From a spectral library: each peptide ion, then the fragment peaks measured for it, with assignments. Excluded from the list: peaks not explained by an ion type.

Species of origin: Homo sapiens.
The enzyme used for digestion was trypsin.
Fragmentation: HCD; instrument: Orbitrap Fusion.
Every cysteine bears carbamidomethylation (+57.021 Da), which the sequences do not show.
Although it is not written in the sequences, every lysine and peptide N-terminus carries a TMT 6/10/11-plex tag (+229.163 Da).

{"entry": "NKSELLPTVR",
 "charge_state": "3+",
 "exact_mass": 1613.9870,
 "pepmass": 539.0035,
 "ions": {"1143.707": [9, "b6"], "914.532": [14, "y8"], "827.500": [7, "y7"], "711.942": [9, "b9-H2O++"], "698.458": [18, "y6"], "671.411": [53, "b8++"], "662.406": [33, "b8-H2O++"], "636.402": [11, "y9++"], "585.372": [11, "y5"], "572.361": [100, "b6++"], "533.331": [29, "p-NH3+++"], "533.000": [26, "p-H2O+++"], "515.819": [65, "b5++"], "472.288": [27, "y4"], "459.276": [34, "b4++"], "455.262": [14, "y4-NH3"], "351.239": [8, "b2++"], "344.213": [8, "b1"], "257.160": [9, "y2-NH3"], "230.170": [56, "intact tag"], "175.119": [81, "y1"], "158.092": [9, "y1-NH3"]}}
Conf.: 99%

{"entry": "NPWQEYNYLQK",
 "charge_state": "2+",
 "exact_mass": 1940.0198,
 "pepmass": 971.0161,
 "ions": {"1597.824": [51, "y10"], "1580.785": [9, "y10-NH3"], "1565.763": [8, "b10"], "1500.768": [8, "y9"], "1437.693": [12, "b9"], "1324.615": [13, "b8"], "1314.689": [23, "y8"], "1297.653": [12, "y8-NH3"], "1296.625": [7, "a8"], "1186.630": [30, "y7"], "1161.554": [21, "b7"], "1057.587": [28, "y6"], "1047.514": [14, "b6"], "1019.515": [5, "a6"], "962.505": [48, "p-NH3++"], "962.014": [9, "p-H2O++"], "894.525": [27, "y5"], "884.445": [21, "b5"], "856.453": [6, "a5"], "799.414": [9, "y10++"], "780.482": [19, "y4"], "755.403": [24, "b4"], "727.407": [5, "a4"], "627.345": [18, "b3"], "617.418": [26, "y3"], "599.350": [12, "a3"], "541.242": [7, "internal-PWQE"], "504.334": [35, "y2"], "487.308": [7, "y2-NH3"], "441.265": [11, "b2"], "412.198": [9, "internal-PWQ"], "376.275": [39, "y1"], "344.213": [100, "b1"], "316.218": [23, "a1"], "284.139": [9, "internal-PW"], "256.144": [6, "internal-PW-CO"], "230.170": [82, "intact tag"]}}
Conf.: 99%

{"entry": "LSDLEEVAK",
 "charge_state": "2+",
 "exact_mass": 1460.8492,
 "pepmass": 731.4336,
 "ions": {"1119.610": [57, "y8"], "1086.588": [24, "b8"], "1032.578": [17, "y7"], "1015.552": [48, "b7"], "1014.560": [6, "y7-H2O"], "987.555": [7, "a7"], "916.481": [43, "b6"], "804.466": [30, "y5"], "787.441": [34, "b5"], "759.447": [8, "a5"], "722.428": [35, "p-H2O++"], "675.425": [35, "y4"], "658.397": [22, "b4"], "546.381": [31, "y3"], "545.313": [100, "b3"], "447.313": [44, "y2"], "430.286": [15, "b2"], "376.275": [55, "y1"], "343.254": [52, "b1"], "315.259": [25, "a1"], "230.170": [99, "intact tag"]}}
Conf.: 99%

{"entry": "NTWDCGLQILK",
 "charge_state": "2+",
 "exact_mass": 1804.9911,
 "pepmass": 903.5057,
 "ions": {"1462.793": [20, "y10"], "1430.733": [30, "b10"], "1413.712": [5, "b10-NH3"], "1361.745": [27, "y9"], "1317.646": [37, "b9"], "1204.562": [63, "b8"], "1177.568": [5, "a8 iso1"], "1176.560": [5, "a8"], "1175.665": [31, "y8"], "1076.503": [34, "b7"], "1060.639": [71, "y7"], "1048.510": [15, "a7"], "963.420": [30, "b6"], "906.401": [17, "b5"], "900.609": [24, "y6"], "894.994": [80, "p-NH3++"], "894.499": [30, "p-H2O++"], "878.404": [8, "a5"], "843.588": [11, "y5"], "746.367": [100, "b4"], "730.502": [28, "y4"], "713.476": [5, "y4-NH3"], "631.340": [21, "b3"], "603.346": [8, "a3"], "602.444": [37, "y3"], "489.360": [57, "y2"], "445.261": [35, "b2"], "417.266": [13, "a2"], "376.276": [86, "y1"], "344.213": [40, "b1"], "316.218": [9, "a1"], "230.170": [75, "intact tag"]}}
Conf.: 99%

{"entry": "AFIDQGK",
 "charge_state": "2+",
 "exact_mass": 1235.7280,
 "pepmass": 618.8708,
 "ions": {"936.535": [27, "y6"], "804.443": [9, "b5"], "789.470": [13, "y5"], "676.386": [73, "b4"], "561.357": [50, "b3"], "544.327": [5, "y3-NH3"], "448.276": [18, "b2"], "433.297": [33, "y2"], "420.280": [6, "a2"], "376.275": [31, "y1"], "301.207": [31, "b1"], "273.212": [13, "a1"], "230.170": [100, "intact tag"]}}
Conf.: 99%